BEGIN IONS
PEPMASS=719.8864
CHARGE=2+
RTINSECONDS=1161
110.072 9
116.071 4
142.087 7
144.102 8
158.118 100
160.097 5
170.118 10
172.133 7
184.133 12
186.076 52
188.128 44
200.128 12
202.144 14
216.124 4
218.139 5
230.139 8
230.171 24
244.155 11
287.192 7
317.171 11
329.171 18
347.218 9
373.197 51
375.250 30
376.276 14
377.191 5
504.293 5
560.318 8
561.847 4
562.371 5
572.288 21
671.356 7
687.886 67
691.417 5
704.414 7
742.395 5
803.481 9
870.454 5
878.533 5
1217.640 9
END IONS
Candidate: (tmt)-GM(ox)SDVAQEK(tmt) (0.90)
Modifications: a TMT 6/10/11-plex tag on the N-terminus, oxidation on M2 and a TMT 6/10/11-plex tag on K9 | Formula: C54[13C]8H105N13[15N]2O21S | Theoretical neutral mass: 1437.7539 Da | Share of listed intensity explained: 26% | Backbone bonds with an ion: 4 of 8 | From protein: Protein flightless-1 homolog (Flii, Q9JJ28) | Species: Mus musculus | Neutral mass: 1437.758 Da | Order taken from the database: M2-D4, A6-E8
Assignments: intact tag at 230.171 | b1 at 287.192 | y1 at 376.276 | b4-CH4SO at 572.288 | b5-CH4SO at 671.356 | precursor-CH4SO++ at 687.886 | y4 at 704.414 | b6-CH4SO at 742.395 | y5 at 803.481 | b7-CH4SO at 870.454

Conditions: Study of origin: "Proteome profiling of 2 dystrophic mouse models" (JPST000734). The sample was sourced from Mus musculus. Conditions of this sample: strain: C57BL/6 background; material: tibialis anterior muscle; health: mixed: healthy and Duchenne muscular dystrophy models; multiplexed genotypes: wild type, mdx, mdx52 (3 mice each); fraction: IEF fraction 42. Digestion enzyme: trypsin. Recorded with HCD fragmentation (instrument: Q Exactive).